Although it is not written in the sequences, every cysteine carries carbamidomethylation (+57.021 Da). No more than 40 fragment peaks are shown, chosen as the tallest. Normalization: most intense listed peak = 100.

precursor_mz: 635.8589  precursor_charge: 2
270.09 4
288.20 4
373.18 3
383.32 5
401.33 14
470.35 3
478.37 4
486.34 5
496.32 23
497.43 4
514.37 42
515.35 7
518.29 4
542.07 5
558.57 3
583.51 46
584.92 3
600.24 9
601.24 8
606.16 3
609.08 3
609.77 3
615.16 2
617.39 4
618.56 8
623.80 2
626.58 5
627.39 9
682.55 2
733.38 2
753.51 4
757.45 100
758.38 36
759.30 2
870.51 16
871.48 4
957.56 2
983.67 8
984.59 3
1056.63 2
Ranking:
#1 TSVIIPAAGQGTR - 0.99
Modifications: none
Molecular formula: C54H95N17O18
Monoisotopic mass: 1269.7041 Da
Intensity explained: 67%
Backbone bonds with an ion: 5 of 12
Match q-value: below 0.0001
Source protein: 2-C-methyl-D-erythritol 4-phosphate cytidylyltransferase (ispD, A0A6N3CEH7)
Protein's organism: Eubacterium limosum
Neutral mass: 1269.703 Da
Order not fixed by the main ion series: T1-V3, P6-A7, G9-R13
Identified fragments: 288.20 (b3), 383.32 (b4-H2O), 401.33 (b4), 486.34 (a5), 496.32 (b5-H2O), 497.43 (b5-H2O iso1), 514.37 (b5), 515.35 (b5 iso1), 518.29 (y5), 682.55 (b7), 753.51 (b8), 757.45 (y8), 758.38 (y8 iso1), 870.51 (y9), 871.48 (y9 iso1), 983.67 (y10), 984.59 (y10 iso1)

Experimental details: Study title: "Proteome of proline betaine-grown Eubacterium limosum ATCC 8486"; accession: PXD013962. This one is from Eubacterium limosum. Anaerobic cultures harvested at OD600 0.45; cryogrinding, RIPA and urea/thiourea lysis, TCA precipitation, trypsin digestion; 2D LC (high-pH C18, 8 fractions, then low-pH C18) on Orbitrap Fusion with CID/ETD ion-trap MS2. Conditions of this sample: strain: ATCC 8486; material: cells; medium: defined medium with 50 mM proline betaine; treatment: growth substrate proline betaine. Digestion was done with trypsin. The data come from Orbitrap Fusion. Fragment masses are of low resolution, good to about 0.5 m/z.